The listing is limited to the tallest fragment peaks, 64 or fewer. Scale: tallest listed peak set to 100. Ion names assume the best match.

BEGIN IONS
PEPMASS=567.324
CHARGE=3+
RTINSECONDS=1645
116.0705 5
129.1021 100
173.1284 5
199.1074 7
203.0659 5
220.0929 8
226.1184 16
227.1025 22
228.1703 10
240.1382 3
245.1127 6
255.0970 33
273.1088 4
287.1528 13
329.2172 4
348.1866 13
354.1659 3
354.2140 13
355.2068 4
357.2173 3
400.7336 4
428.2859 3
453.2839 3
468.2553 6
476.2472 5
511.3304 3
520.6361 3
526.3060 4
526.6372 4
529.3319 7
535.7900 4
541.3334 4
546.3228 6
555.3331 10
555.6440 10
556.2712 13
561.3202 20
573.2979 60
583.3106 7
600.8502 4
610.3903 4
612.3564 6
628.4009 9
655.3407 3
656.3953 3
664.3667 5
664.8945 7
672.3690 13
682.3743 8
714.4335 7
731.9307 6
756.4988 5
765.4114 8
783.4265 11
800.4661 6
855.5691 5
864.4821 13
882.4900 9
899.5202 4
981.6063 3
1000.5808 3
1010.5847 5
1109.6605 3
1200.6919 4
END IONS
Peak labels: 220.0929: y2 +NS | 348.1866: y3 +K | 476.2472: y4 +Q | 573.2979: y5 +P | 287.1528: y5++ | 672.3690: y6 +V | 800.4661: y7 +K | 400.7336: y7++ | 899.5202: y8 +V | 1000.5808: y9 +T | 1200.6919: y11 +TV | 600.8502: y11++ | 664.8945: y12++ +K | 714.4335: y13++ +V | 273.1088: b2 +[Acetyl]-TE | 203.0659: y2-NH3 | 556.2712: y5-NH3 | 655.3407: y6-NH3 | 656.3953: y12-NH3++ | 255.0970: b2-H2O | 354.1659: b3-H2O | 583.3106: b5-H2O | 682.3743: b6-H2O | 783.4265: b7-H2O | 882.4900: b8-H2O | 1010.5847: b9-H2O | 1109.6605: b10-H2O | 555.3331: b10-H2O++ | 731.9307: b13-H2O++ | 116.0705: a1 | 245.1127: a2 | 561.3202: precursor-H2O+++ | 226.1184: int(PQ) | 228.1703: int(VK) | 329.2172: int(VKT) | 354.2140: int(PQK) | 428.2859: int(VKTV) | 453.2839: int(KVPQ) | 468.2553: int(PQKN)
Plausible peptides:
1) [Acetyl]-TEVKTVTVKVPQKNS - 99%
Modified residues: acetylation on the N-terminus
Calculated monoisotopic mass: 1698.9516 Da
Intensity explained: 59%
Backbone bonds with an ion: 11 of 14
Protein match: Aldehyde dehydrogenase, mitochondrial (ALDH2, P05091)
Protein positions: 503-517
Species: Homo sapiens
Observed mass: 1698.950 Da

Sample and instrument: Species: Homo sapiens. Fragmentation = HCD.